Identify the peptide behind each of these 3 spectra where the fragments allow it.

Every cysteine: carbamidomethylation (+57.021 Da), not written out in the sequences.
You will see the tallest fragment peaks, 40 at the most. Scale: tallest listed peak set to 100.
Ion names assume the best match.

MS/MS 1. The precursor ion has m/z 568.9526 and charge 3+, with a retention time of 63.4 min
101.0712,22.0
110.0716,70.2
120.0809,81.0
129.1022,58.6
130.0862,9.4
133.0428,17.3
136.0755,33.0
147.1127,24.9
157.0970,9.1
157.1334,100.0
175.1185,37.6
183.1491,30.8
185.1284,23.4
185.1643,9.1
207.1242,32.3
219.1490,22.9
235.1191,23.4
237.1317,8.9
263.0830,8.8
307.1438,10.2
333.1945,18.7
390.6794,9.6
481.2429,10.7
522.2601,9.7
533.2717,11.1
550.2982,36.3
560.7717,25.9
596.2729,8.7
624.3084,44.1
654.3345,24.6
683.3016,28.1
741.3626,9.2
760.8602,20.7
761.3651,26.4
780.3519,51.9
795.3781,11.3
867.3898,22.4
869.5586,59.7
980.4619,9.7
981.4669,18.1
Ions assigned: a_2 (157.1334) | Imm-F (120.0809) | Imm-H (110.0716) | y_1-H2O (129.1022) | y_7 (780.3519) | y_6 (683.3016) | y_14(2+) M+1 (761.3651) | y_1 (147.1127) | b_6 (654.3345) | b_2 (185.1284) | y_8 (867.3898) | Imm-Q (101.0712) | y_14(2+) (760.8602) | Imm-C(cam) (133.0428) | y_2 (307.1438) | y_9 (980.4619) | y_7(2+) (390.6794) | y_1-NH3 (130.0862) | y_5 (596.2729)
Interpretation: ALGFQHALSPSTSTCK [0.99]
Modifications: only the fixed ones
Calculated monoisotopic mass: 1703.8301 Da
Matched intensity: 57%
Source protein: A-kinase anchor protein 4 (AKAP4, Q5JQC9)
Organism: Homo sapiens
Observed mass: 1703.836 Da
Stretches of unproven order: A1-L2, G3-H6, T12-T14

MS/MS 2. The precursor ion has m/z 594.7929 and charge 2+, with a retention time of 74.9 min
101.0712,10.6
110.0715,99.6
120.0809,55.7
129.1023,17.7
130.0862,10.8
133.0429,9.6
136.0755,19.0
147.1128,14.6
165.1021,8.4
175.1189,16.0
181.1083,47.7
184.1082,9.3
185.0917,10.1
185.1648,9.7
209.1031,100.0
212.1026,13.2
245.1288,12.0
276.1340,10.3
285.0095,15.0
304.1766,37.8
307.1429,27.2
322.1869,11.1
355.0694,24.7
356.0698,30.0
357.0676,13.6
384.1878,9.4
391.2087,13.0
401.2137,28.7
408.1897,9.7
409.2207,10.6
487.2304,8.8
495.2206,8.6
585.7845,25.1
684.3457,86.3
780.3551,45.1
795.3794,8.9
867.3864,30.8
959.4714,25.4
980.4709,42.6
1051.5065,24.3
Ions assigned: b_2 (209.1031) | Imm-H (110.0715) | a_2 (181.1083) | y_7 (780.3551) | y_9 (980.4709) | b_3-H2O (304.1766) | y_8 (867.3864) | y_2 (307.1429) | precursor-H2O(2+) (585.7845) | y_10 (1051.5065) | y_1-H2O (129.1023) | y_1 (147.1128) | b_4-H2O (391.2087) | b_3 (322.1869) | y_1-NH3 (130.0862) | b_4 (409.2207) | int SP (185.0917) | y_3 (408.1897) | Imm-C(cam) (133.0429) | y_4 (495.2206)
Interpretation: HALSPSTSTCK [0.90]
Modifications: only the fixed ones
Calculated monoisotopic mass: 1187.5605 Da
Matched intensity: 59%
Source protein: A-kinase anchor protein 4 (AKAP4, Q5JQC9)
Organism: Homo sapiens
Observed mass: 1187.571 Da
Stretches of unproven order: P5-T7

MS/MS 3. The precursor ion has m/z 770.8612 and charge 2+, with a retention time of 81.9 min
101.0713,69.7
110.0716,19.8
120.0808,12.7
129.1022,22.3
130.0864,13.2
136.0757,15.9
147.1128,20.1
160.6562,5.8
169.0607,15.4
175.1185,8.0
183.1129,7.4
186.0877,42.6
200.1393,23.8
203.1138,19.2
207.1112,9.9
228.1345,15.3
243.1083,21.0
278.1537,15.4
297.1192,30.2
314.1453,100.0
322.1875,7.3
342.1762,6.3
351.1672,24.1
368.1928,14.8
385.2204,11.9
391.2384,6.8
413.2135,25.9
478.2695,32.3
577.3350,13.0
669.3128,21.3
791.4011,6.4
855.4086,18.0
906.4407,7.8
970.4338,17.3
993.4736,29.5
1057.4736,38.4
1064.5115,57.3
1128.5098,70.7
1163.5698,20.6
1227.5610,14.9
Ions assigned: b_3 (314.1453) | y_10 (1128.5098) | Imm-Q (101.0713) | y_10-CH4SO (1064.5115) | b_2 (186.0877) | y_9 (1057.4736) | y_4 (478.2695) | b_3-NH3 (297.1192) | y_9-CH4SO (993.4736) | b_4 (413.2135) | int QV-CO (200.1393) | y_1-H2O (129.1022) | y_12-H2O(2+) (669.3128) | int NQ (243.1083) | y_1 (147.1128) | y_7 (855.4086) | y_8 (970.4338) | b_2-NH3 (169.0607) | y_2 (278.1537) | int QV (228.1345) | y_1-NH3 (130.0864) | y_5 (577.3350) | a_4 (385.2204) | y_8-CH4SO (906.4407) | y_3 (391.2384) | int NQV (342.1762)
Interpretation: ANQVASDMM(ox)VSLMK [0.55]; or ANQVASDM(ox)MVSLMK [0.40]
Source protein: A-kinase anchor protein 4 (AKAP4, Q5JQC9)
Organism: Homo sapiens
Observed mass: 1539.708 Da

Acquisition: This sample is of Homo sapiens origin. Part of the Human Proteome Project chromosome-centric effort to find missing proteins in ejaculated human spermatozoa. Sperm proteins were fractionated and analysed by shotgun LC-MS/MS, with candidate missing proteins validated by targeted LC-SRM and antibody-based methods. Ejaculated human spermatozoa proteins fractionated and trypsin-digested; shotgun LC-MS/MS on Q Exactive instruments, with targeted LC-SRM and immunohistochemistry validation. Experimental condition: material: ejaculated spermatozoa. The technique used to fragment the peptides was HCD.